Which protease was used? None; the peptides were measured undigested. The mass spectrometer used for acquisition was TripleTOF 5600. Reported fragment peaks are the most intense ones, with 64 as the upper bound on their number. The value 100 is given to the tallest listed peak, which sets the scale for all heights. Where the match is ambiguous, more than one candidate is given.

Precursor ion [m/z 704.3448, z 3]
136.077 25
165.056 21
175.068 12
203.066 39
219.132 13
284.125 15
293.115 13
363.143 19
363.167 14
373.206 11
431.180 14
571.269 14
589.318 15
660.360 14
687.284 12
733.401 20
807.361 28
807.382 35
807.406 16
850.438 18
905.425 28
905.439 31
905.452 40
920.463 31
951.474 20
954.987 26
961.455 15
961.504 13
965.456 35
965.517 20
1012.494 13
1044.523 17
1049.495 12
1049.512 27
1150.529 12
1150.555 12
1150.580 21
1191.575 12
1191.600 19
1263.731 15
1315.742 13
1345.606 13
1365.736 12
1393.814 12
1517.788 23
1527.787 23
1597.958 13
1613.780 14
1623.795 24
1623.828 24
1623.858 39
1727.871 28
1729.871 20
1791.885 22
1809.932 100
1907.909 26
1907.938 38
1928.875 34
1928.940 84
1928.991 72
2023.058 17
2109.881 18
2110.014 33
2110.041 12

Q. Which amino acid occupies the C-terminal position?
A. Y, tyrosine.

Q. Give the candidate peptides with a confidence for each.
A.
* SDVGEFRAVTELGRPDAEY (prob. 0.99)

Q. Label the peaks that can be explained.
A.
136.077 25 immonium Y
165.056 21 unknown
175.068 12 a2
203.066 39 b2
219.132 13 unknown
284.125 15 b3-18
293.115 13 y2-18
363.143 19 unknown
363.167 14 unknown
373.206 11 unknown
431.180 14 unknown
571.269 14 unknown
589.318 15 unknown
660.360 14 unknown
687.284 12 unknown
733.401 20 unknown
807.361 28 y7
807.382 35 unknown
807.406 16 unknown
850.438 18 unknown
905.425 28 unknown
905.439 31 y16^2
905.452 40 unknown
920.463 31 y8
951.474 20 unknown
954.987 26 y17^2
961.455 15 b9
961.504 13 unknown
965.456 35 b18^2
965.517 20 unknown
1012.494 13 y18^2
1044.523 17 b10-18
1049.495 12 y9
1049.512 27 unknown
1150.529 12 y10
1150.555 12 unknown
1150.580 21 unknown
1191.575 12 b11
1191.600 19 unknown
1263.731 15 unknown
1315.742 13 unknown
1345.606 13 unknown
1365.736 12 unknown
1393.814 12 unknown
1517.788 23 b14
1527.787 23 unknown
1597.958 13 unknown
1613.780 14 unknown
1623.795 24 unknown
1623.828 24 y14
1623.858 39 unknown
1727.871 28 unknown
1729.871 20 b16
1791.885 22 y16-18
1809.932 100 y16
1907.909 26 unknown
1907.938 38 unknown
1928.875 34 unknown
1928.940 84 unknown
1928.991 72 unknown
2023.058 17 unknown
2109.881 18 unknown
2110.014 33 unknown
2110.041 12 unknown

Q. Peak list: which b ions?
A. b2, b9, b11, b14, b16 and b18.